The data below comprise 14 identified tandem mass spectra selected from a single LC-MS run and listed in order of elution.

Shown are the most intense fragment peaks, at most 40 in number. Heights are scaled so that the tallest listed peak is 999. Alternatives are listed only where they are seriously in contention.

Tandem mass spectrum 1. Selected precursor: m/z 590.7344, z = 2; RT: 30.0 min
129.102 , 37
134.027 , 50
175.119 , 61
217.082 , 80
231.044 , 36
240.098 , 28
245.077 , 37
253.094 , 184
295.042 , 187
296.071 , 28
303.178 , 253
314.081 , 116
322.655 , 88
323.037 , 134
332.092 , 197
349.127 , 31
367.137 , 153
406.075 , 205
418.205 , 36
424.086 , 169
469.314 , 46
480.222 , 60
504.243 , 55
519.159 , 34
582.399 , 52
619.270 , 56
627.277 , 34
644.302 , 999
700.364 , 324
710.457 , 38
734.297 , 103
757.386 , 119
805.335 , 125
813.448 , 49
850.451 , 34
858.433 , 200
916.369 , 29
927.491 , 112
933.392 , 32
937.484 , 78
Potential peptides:
* C[+58.0055]C[+58.0055]TLPEDQR (90%)
Fragment ions: a(1)+ 134.027, y(1)+ 175.119, ED-CO internal 217.082, ED internal 245.077, a(2)+ 295.042, y(2)+ 303.178, y(5)++ 322.655, b(2)+ 323.037, b(3)-H2O+ 406.075, y(3)+ 418.205, b(3)+ 424.086, b(4)-H2O+ 519.159, y(5)-NH3+ 627.277, y(5)+ 644.302, y(6)+ 757.386, y(7)+ 858.433
Apparently also in the isolation window: DHNIPGELER [z=2] - b(2)+ 253.094, b(3)+ 367.137, b(4)+ 480.222, y(6)+ 700.364, y(7)+ 813.448, y(8)+ 927.491

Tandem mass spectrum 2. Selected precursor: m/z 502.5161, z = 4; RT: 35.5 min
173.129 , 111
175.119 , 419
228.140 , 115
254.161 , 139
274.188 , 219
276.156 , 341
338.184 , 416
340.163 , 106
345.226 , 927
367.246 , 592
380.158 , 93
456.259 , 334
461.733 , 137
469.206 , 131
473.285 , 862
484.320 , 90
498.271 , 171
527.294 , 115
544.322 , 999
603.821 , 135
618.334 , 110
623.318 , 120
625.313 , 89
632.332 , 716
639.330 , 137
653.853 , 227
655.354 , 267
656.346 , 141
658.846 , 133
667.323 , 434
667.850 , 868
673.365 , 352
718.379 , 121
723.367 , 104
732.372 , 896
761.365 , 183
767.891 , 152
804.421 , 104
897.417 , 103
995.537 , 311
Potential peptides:
* RPIPC[+58.0055]KLEPGGGAEAQAVR (90%)
Fragment ions: y(1)+ 175.119, b(2)+ 254.161, y(2)+ 274.188, PGGGA internal 340.163, y(3)+ 345.226, b(3)+ 367.246, y(4)-NH3+ 456.259, PIPC[+58.0055] internal 469.206, y(4)+ 473.285, b(8)++ 498.271, y(5)-NH3+ 527.294, y(5)+ 544.322, b(11)++ 603.821, b(5)+ 625.313, b(12)++ 632.332, y(6)-H2O+ 655.354, y(6)-H2O+ isotope 656.346, b(13)-H2O++ 658.846, b(13)++ 667.850, y(6)+ 673.365, b(14)-H2O++ 723.367, b(14)++ 732.372, b(15)++ 767.891, b(8)+ 995.537

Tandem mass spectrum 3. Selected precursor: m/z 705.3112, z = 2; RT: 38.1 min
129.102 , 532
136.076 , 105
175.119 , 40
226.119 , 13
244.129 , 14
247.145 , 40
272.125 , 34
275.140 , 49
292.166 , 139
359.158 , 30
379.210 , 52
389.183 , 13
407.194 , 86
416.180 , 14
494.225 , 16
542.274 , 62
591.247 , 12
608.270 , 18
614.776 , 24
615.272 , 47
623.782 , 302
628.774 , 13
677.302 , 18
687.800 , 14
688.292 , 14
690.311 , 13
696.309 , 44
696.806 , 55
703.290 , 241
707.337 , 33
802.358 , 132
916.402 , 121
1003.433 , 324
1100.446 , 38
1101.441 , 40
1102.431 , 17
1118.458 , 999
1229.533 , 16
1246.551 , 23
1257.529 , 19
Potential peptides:
* YKDSNVC[+58.0055]YGFR (90%)
Fragment ions: immonium Y 136.076, y(1)+ 175.119, KD internal 244.129, b(2)-NH3+ 275.140, b(2)+ 292.166, y(3)+ 379.210, b(3)-H2O+ 389.183, b(3)+ 407.194, DSNV internal 416.180, b(4)+ 494.225, y(4)+ 542.274, b(5)-NH3+ 591.247, b(5)+ 608.270, y(10)-H2O++ 614.776, y(10)-NH3++ 615.272, y(10)++ 623.782, b(6)-NH3+ 690.311, parent-H2O++ 696.309, parent-NH3++ 696.806, y(5)+ 703.290, b(6)+ 707.337, y(6)+ 802.358, y(7)+ 916.402, y(8)+ 1003.433, y(9)-H2O+ 1100.446, y(9)-NH3+ 1101.441, y(9)-NH3+ isotope 1102.431, y(9)+ 1118.458, y(10)-NH3+ 1229.533, y(10)+ 1246.551

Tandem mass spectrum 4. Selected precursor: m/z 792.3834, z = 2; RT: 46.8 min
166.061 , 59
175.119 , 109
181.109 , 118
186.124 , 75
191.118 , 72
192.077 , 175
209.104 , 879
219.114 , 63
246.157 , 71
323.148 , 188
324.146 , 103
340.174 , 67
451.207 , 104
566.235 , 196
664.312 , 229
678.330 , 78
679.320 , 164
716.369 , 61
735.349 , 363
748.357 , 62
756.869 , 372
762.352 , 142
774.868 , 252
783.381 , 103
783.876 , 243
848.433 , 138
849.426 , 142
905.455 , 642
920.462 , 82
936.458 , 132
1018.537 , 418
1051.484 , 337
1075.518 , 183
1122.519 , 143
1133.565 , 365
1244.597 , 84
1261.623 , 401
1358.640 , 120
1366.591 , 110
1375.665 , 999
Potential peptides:
* AHNQDLGLAGSC[+58.0055]LAR (90%)
Fragment ions: y(1)+ 175.119, a(2)+ 181.109, b(2)+ 209.104, y(2)+ 246.157, b(3)+ 323.148, b(4)+ 451.207, b(5)+ 566.235, y(6)+ 664.312, b(6)+ 679.320, y(7)+ 735.349, y(14)-NH3++ 748.357, y(14)++ 756.869, parent-H2O++ 783.381, parent-NH3++ 783.876, y(8)+ 848.433, b(8)+ 849.426, y(9)+ 905.455, b(9)+ 920.462, y(10)+ 1018.537, y(11)+ 1133.565, y(12)-NH3+ 1244.597, y(12)+ 1261.623, y(13)-NH3+ 1358.640, y(13)+ 1375.665

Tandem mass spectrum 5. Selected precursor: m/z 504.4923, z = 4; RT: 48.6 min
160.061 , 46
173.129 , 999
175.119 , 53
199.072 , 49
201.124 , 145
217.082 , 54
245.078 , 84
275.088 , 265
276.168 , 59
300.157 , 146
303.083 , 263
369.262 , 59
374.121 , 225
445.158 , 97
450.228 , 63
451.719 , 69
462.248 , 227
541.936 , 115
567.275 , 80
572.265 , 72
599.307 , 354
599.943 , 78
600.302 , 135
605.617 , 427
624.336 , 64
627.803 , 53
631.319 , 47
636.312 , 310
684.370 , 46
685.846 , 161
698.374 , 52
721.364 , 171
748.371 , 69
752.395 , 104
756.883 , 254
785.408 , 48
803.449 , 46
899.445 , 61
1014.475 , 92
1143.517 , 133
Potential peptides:
* SLDEEAVKEDNSVHWTR (99%)
Fragment ions: a(2)+ 173.129, y(1)+ 175.119, b(2)+ 201.124, DE-CO internal 217.082, DE internal 245.078, y(2)+ 276.168, y(4)++ 300.157, DEE internal 374.121, DEEA internal 445.158, y(7)++ 450.228, y(3)+ 462.248, y(14)+++ 567.275, y(9)++ 572.265, y(4)+ 599.307, y(4)+ isotope 600.302, y(15)+++ 605.617, y(10)-NH3++ 627.803, y(10)++ 636.312, y(11)++ 685.846, y(5)+ 698.374, y(12)++ 721.364, y(6)+ 785.408, y(7)+ 899.445, y(8)+ 1014.475, y(9)+ 1143.517

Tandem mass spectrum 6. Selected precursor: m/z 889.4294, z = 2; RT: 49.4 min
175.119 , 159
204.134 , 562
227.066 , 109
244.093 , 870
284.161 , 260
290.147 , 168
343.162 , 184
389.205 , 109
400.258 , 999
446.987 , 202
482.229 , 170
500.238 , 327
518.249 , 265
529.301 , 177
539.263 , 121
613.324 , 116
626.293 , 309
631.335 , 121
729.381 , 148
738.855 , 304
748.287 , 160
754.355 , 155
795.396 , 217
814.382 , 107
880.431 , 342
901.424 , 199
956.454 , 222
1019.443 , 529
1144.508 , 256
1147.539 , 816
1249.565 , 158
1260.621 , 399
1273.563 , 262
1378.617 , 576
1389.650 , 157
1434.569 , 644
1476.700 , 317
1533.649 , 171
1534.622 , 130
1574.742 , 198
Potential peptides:
* STISEIKEC[+58.0055]AEEPVGK (90%)
Fragment ions: y(2)+ 204.134, b(3)-H2O+ 284.161, b(4)+ 389.205, y(4)+ 400.258, b(5)-H2O+ 500.238, b(5)+ 518.249, y(5)+ 529.301, b(6)-H2O+ 613.324, b(6)+ 631.335, y(7)+ 729.381, y(13)++ 738.855, y(14)++ 795.396, parent-H2O++ 880.431, y(9)+ 1019.443, y(10)+ 1147.539, b(11)+ 1249.565, y(11)+ 1260.621, b(12)+ 1378.617, y(13)+ 1476.700, b(14)+ 1574.742

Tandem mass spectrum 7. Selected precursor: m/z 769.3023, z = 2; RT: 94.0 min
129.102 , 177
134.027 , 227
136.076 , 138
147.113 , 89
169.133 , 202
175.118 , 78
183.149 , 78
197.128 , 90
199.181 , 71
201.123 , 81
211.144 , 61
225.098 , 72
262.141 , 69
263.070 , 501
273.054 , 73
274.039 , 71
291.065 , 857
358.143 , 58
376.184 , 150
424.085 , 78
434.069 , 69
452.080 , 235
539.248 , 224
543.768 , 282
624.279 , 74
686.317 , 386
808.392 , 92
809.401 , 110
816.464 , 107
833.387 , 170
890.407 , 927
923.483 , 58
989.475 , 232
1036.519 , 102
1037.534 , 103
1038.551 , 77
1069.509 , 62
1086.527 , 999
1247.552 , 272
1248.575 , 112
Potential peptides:
* C[+58.0055]EC[+58.0055]PVGFFYNDK (90%)
Fragment ions: y(1)-H2O+ 129.102, a(1)+ 134.027, immonium Y 136.076, y(1)+ 147.113, PV-CO internal 169.133, PV internal 197.128, y(2)+ 262.141, a(2)+ 263.070, b(2)-H2O+ 273.054, b(2)+ 291.065, C[+58.0055]PV internal 358.143, y(3)+ 376.184, a(3)+ 424.085, b(3)-H2O+ 434.069, b(3)+ 452.080, y(4)+ 539.248, y(9)++ 543.768, y(10)++ 624.279, y(5)+ 686.317, y(6)+ 833.387, y(7)+ 890.407, y(8)+ 989.475, y(9)-NH3+ 1069.509, y(9)+ 1086.527, y(10)+ 1247.552, y(10)+ isotope 1248.575

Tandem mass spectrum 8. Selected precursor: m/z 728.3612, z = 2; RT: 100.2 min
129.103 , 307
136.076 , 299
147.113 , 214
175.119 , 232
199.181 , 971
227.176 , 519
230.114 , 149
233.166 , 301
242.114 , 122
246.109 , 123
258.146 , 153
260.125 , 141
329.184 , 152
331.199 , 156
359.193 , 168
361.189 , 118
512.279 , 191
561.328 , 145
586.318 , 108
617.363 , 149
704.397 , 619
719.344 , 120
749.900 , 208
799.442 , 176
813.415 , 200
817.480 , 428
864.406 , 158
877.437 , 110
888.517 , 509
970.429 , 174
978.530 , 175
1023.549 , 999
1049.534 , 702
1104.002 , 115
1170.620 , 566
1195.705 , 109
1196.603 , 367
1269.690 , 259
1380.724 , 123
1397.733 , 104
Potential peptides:
* TGTFC[+58.0055]ALSTVLER (90%)
Fragment ions: y(1)+ 175.119, b(3)-H2O+ 242.114, b(3)+ 260.125, y(5)+ 617.363, y(6)+ 704.397, y(7)+ 817.480, y(8)+ 888.517, y(9)+ 1049.534, y(10)+ 1196.603
Apparently also in the isolation window: LLTSGIVTQVFPLHDTEALK [z=3] - y(1)+ 147.113, b(2)+ 227.176, y(5)+ 561.328, y(7)+ 813.415, y(9)+ 1023.549, y(10)+ 1170.620, y(11)+ 1269.690, y(12)+ 1397.733

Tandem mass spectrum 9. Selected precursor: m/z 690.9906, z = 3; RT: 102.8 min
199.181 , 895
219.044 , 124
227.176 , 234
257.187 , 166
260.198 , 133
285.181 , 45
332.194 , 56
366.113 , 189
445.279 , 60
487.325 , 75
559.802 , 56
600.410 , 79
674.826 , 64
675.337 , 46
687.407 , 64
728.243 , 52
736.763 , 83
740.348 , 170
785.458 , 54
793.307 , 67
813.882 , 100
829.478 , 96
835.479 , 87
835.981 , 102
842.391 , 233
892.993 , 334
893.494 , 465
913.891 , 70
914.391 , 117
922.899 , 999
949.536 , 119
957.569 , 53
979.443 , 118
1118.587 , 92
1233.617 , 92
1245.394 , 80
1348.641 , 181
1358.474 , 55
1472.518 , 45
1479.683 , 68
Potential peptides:
* LIC[+58.0055]GFMDDC[+58.0055]KNDINLLK (90%)
Fragment ions: a(2)+ 199.181, C[+58.0055]G internal 219.044, b(2)+ 227.176, y(2)+ 260.198, C[+58.0055]GF internal 366.113, y(4)+ 487.325, y(9)++ 559.802, y(5)+ 600.410, y(11)++ 674.826, y(11)++ isotope 675.337, y(12)++ 740.348, y(13)++ 813.882, y(7)+ 829.478, y(14)++ 842.391, y(15)-H2O++ 913.891, y(15)-NH3++ 914.391, y(15)++ 922.899, y(8)+ 957.569, y(16)++ 979.443, y(9)+ 1118.587, y(10)+ 1233.617, y(11)+ 1348.641, y(12)+ 1479.683

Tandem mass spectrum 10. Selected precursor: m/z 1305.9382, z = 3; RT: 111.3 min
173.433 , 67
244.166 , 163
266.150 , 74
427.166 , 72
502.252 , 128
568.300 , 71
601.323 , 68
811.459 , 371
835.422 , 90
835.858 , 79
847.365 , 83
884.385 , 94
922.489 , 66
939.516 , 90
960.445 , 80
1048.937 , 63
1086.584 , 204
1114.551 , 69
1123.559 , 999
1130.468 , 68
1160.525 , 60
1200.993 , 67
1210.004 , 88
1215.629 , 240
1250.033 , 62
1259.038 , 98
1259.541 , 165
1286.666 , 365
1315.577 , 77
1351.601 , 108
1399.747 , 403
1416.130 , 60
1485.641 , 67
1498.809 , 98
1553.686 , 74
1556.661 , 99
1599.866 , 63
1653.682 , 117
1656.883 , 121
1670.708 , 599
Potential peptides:
* KYEATLEKC[+58.0055]C[+58.0055]AEANPPAC[+58.0055]YGTVLAEFQPLVEEPK (90%)
Fragment ions: y(2)+ 244.166, PPA internal 266.150, PPAC[+58.0055] internal 427.166, y(4)+ 502.252, PLVEE internal 568.300, y(5)+ 601.323, y(7)+ 811.459, b(7)+ 835.422, b(14)++ 835.858, b(15)++ 884.385, y(8)-NH3+ 922.489, y(8)+ 939.516, b(18)++ 1048.937, y(9)+ 1086.584, y(20)-H2O++ 1114.551, y(20)++ 1123.559, b(19)++ 1130.468, b(21)-NH3++ 1200.993, y(10)+ 1215.629, b(22)-H2O++ 1250.033, b(22)++ 1259.038, b(22)++ isotope 1259.541, y(11)+ 1286.666, b(23)++ 1315.577, y(12)+ 1399.747, y(13)+ 1498.809, b(13)+ 1556.661, y(14)+ 1599.866, b(14)-NH3+ 1653.682, y(15)+ 1656.883, b(14)+ 1670.708

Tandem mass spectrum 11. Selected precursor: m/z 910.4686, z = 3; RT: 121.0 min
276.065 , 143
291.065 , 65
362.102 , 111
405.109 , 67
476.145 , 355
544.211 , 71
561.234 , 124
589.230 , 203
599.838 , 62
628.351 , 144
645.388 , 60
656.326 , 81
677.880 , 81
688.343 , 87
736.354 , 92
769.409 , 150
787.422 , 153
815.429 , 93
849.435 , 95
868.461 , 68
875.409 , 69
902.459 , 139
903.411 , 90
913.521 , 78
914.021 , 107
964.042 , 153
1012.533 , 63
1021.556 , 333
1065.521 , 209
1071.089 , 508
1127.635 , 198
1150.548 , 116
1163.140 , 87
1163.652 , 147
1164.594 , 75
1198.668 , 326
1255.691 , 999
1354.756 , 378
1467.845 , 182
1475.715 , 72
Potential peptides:
* GGC[+58.0055]EAIVDTGTSLLVGPVEEVKELQK (90%)
Fragment ions: b(3)+ 276.065, C[+58.0055]E internal 291.065, C[+58.0055]EA internal 362.102, b(4)+ 405.109, b(5)+ 476.145, a(6)+ 561.234, b(6)+ 589.230, y(10)++ 599.838, y(11)++ 628.351, y(5)+ 645.388, y(12)++ 677.880, y(17)++ 913.521, y(17)++ isotope 914.021, y(18)++ 964.042, y(19)++ 1021.556, y(20)++ 1071.089, y(21)++ 1127.635, y(22)++ 1163.140, y(22)++ isotope 1163.652, y(10)+ 1198.668, y(11)+ 1255.691, y(12)+ 1354.756, y(13)+ 1467.845

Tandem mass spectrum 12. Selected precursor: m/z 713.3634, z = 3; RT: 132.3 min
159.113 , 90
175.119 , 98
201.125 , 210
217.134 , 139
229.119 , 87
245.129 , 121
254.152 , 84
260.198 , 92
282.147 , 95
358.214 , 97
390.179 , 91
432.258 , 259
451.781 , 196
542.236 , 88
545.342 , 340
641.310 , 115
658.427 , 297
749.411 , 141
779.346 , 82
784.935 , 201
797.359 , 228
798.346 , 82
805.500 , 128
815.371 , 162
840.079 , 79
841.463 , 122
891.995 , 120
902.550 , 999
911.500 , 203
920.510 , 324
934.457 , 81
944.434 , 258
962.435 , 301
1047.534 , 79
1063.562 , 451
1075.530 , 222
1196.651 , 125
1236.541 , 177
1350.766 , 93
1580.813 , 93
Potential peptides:
* HFQEVSSFLC[+58.0055]PFLLSVAR (90%)
Fragment ions: y(1)+ 175.119, LS internal 201.125, PF-CO internal 217.134, EV internal 229.119, PF internal 245.129, PFL internal 358.214, y(4)+ 432.258, y(8)++ 451.781, b(4)+ 542.236, y(5)+ 545.342, b(5)+ 641.310, y(6)+ 658.427, y(13)++ 749.411, b(13)++ 797.359, b(7)-NH3+ 798.346, y(7)+ 805.500, b(7)+ 815.371, y(8)+ 902.550, a(8)+ 934.457, b(8)-H2O+ 944.434, b(8)+ 962.435, a(9)+ 1047.534, y(9)+ 1063.562, b(9)+ 1075.530, b(10)+ 1236.541

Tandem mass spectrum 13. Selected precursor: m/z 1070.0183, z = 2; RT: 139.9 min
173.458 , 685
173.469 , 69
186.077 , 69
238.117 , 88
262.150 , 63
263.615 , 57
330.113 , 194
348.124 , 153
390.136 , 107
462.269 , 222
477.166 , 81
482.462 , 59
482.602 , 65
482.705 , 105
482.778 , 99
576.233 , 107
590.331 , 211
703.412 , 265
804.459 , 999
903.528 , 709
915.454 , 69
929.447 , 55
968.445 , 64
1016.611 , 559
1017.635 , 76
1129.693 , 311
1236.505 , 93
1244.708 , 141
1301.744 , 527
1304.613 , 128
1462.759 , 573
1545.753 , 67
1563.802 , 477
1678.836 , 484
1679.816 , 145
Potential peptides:
* VSC[+58.0055]LDTC[+58.0055]GDLLVTLQSLSR (90%)
Fragment ions: y(2)+ 262.150, b(3)-H2O+ 330.113, b(3)+ 348.124, C[+58.0055]LD internal 390.136, y(4)+ 462.269, SC[+58.0055]LD internal 477.166, b(5)+ 576.233, y(5)+ 590.331, y(6)+ 703.412, y(7)+ 804.459, y(8)+ 903.528, y(17)-NH3++ 968.445, y(9)+ 1016.611, y(10)+ 1129.693, b(11)+ 1236.505, y(11)+ 1244.708, y(12)+ 1301.744, y(13)+ 1462.759, y(14)+ 1563.802, y(15)+ 1678.836, y(15)+ isotope 1679.816

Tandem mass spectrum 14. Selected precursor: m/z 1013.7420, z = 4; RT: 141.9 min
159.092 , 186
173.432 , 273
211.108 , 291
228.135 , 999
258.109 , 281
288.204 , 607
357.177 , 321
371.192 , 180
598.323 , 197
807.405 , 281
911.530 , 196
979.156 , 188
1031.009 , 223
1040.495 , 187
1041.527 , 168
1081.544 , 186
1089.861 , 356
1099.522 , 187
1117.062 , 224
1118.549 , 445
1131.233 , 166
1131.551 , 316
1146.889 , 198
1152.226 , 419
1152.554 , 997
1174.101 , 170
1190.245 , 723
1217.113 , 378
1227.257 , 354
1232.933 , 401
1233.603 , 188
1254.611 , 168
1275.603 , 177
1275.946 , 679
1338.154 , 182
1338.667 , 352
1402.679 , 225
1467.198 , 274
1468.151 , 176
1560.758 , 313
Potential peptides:
* VQEQLTSFWEENQSLATHIRDQLAQYESGLM[Oxidation]DLR (90%)
Fragment ions: immonium W 159.092, b(2)-NH3+ 211.108, b(2)+ 228.135, QE internal 258.109, y(2)+ 288.204, b(3)+ 357.177, EQL internal 371.192, b(5)+ 598.323, y(7)+ 807.405, y(17)++ 1031.009, y(26)+++ 1040.495, y(18)++ 1081.544, y(9)+ 1099.522, y(19)++ 1117.062, y(28)+++ 1118.549, y(29)+++ 1152.226, y(29)+++ isotope 1152.554, y(21)++ 1217.113, y(32)+++ 1275.603, y(32)+++ isotope 1275.946, y(23)++ 1338.154, y(23)++ isotope 1338.667, y(24)++ 1402.679, y(25)++ 1467.198

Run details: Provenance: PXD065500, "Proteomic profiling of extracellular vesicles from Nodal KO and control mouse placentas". The material is from Mus musculus. Recorded for this sample: material: placental extracellular vesicles; time: embryonic day 10.5; extract: size exclusion chromatography EVs, gel band. Peptides were produced with trypsin as the protease. MS/MS acquired on Orbitrap Fusion.